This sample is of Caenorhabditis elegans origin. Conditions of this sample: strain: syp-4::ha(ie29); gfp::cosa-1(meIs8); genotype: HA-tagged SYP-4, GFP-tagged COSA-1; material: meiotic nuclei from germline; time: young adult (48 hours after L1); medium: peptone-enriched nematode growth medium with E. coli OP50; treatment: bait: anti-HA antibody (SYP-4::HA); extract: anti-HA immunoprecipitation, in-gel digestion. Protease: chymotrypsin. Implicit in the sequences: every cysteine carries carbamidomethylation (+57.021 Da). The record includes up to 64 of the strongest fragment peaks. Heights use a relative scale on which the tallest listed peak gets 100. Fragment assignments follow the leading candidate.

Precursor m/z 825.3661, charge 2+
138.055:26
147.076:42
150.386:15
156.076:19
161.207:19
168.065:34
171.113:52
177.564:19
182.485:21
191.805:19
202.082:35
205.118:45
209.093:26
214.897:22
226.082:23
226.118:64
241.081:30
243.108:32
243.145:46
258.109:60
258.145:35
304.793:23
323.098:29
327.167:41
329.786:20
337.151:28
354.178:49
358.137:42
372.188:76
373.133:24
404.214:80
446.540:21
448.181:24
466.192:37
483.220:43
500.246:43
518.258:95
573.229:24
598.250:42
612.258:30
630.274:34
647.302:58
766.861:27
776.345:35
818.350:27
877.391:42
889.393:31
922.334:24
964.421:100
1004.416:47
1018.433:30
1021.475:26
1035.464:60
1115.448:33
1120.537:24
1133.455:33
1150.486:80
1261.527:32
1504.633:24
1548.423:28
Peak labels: {"147.076": "y1", "404.214": "y3", "518.258": "y4", "647.302": "y5", "776.345": "y6", "877.391": "y7", "964.421": "y8", "1035.464": "y9", "1150.486": "y10", "171.113": "b2", "258.145": "b3", "372.188": "b4", "500.246": "b5", "258.109": "y2-18", "630.274": "y5-17", "1018.433": "y9-17", "1133.455": "y10-17", "1261.527": "y11-17", "354.178": "b4-18", "483.220": "b5-17", "598.250": "b6-17", "1115.448": "b11-17", "202.082": "SN internal", "243.108": "NQ internal", "243.145": "NK internal", "358.137": "NQD internal", "373.133": "EEN internal"}
Sequences that fit:
#1 LGSNQDASTEENKEQ [0.99]
Modified residues: none
Theoretical neutral mass: 1648.7176 Da
Precursor mass error: +0.0 ppm
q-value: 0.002
Source protein: Endoplasmic reticulum chaperone BiP homolog (hsp-4, P20163)
Precursor neutral mass: 1648.718 Da
Residues the ladder does not order: L1-G2, K13-E14